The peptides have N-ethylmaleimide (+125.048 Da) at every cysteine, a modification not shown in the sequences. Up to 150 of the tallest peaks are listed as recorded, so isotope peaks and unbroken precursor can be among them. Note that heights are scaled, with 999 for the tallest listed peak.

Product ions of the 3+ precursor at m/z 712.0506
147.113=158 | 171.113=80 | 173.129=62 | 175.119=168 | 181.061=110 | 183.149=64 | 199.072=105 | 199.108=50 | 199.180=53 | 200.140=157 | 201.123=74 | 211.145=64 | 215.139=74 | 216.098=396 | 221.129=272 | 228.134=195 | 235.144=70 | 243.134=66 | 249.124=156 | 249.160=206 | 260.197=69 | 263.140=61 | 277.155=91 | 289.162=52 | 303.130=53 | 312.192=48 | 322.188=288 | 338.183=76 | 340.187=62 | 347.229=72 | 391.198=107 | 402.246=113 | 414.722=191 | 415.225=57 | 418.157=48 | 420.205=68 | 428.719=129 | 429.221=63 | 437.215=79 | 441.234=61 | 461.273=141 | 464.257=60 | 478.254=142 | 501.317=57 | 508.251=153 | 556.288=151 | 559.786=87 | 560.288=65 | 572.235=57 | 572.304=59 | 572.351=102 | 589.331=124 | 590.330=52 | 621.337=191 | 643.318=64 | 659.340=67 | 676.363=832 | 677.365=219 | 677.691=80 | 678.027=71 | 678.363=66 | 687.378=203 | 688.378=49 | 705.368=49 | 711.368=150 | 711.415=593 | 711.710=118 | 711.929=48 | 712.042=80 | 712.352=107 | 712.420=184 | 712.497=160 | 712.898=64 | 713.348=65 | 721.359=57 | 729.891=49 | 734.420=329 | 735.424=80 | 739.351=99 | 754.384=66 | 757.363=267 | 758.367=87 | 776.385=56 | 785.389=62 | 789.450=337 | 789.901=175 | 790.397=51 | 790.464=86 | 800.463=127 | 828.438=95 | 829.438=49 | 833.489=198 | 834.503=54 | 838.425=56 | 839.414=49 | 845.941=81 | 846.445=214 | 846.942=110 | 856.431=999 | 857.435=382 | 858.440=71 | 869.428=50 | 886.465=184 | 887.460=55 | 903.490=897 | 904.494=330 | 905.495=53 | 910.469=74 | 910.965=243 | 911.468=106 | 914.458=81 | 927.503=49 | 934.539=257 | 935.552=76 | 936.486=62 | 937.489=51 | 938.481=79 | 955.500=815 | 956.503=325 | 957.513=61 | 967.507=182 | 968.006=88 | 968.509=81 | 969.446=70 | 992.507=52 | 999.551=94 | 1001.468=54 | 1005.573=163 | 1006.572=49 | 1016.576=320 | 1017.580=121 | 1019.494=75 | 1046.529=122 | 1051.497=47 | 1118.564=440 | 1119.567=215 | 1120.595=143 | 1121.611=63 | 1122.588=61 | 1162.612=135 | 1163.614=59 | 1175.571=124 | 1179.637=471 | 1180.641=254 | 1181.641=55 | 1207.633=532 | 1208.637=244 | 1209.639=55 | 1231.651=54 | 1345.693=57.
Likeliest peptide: AFSHLSNVVYINLSQNSLK
ID confidence: 0.99
Chemical formula: C96H152N26O29; Share of listed intensity explained: 54%; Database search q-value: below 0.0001; Neutral mass: 2133.130 Da; Order not shown by the fragments: A1-L5
Ions assigned: 856.431 (b8) | 903.490 (y8) | 676.363 (y6) | 955.500 (b9) | 1179.637 (y10) | 1118.564 (b10) | 216.098 (int SQ) | 857.435 (b8 13C) | 789.450 (y7) | 904.494 (y8 13C) | 956.503 (b9 13C) | 1016.576 (y9) | 757.363 (b7) | 1180.641 (y10 13C) | 677.365 (y6 13C) | 1119.567 (b10 13C) | 249.160 (int YI-CO) | 228.134 (int IN) | 886.465 (y8-NH3) | 147.113 (y1) | 200.140 (int IN-CO) | 556.288 (b5) | 478.254 (b9^2+) | 461.273 (y4) | 1162.612 (y10-NH3) | 428.719 (b8^2+) | 589.331 (y5) | 1017.580 (y9 13C) | 391.198 (int YIN) | 739.351 (b7-H2O) | 828.438 (b15-H2O^2+) | 999.551 (y9-NH3) | 277.155 (int YI) | 559.786 (b10^2+) | 758.367 (b7 13C) | 938.481 (b9-NH3) | 338.183 (int SHL) | 201.123 (int LS) | 347.229 (y3) | 858.440 (b8 13C2) | 235.144 (int VY-CO) | 260.197 (y2) | 420.205 (b8-NH3^2+) | 659.340 (y6-NH3) | 678.363 (y6 13C2) | 560.288 (b10^2+ 13C) | 643.318 (b6) | 429.221 (b8^2+ 13C) | 173.129 (int LS-CO) | 263.140 (int VY) | 957.513 (b9 13C2) | 572.304 (y5-NH3) | 1163.614 (y10-NH3 13C) | 1345.693 (b12) | 838.425 (b8-H2O) | 1181.641 (y10 13C2) | 1231.651 (b11) | 905.495 (y8 13C2) | 590.330 (y5 13C) | 927.503 (a9) | 729.891 (b13^2+)

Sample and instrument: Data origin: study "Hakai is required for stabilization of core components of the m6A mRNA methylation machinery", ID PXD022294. The sample derives from Drosophila melanogaster. Recorded for this sample: strain: S2R+; material: cells; genotype: control knockdown (lacZ dsRNA). Enzyme: trypsin. Measured on Q Exactive Plus (HCD).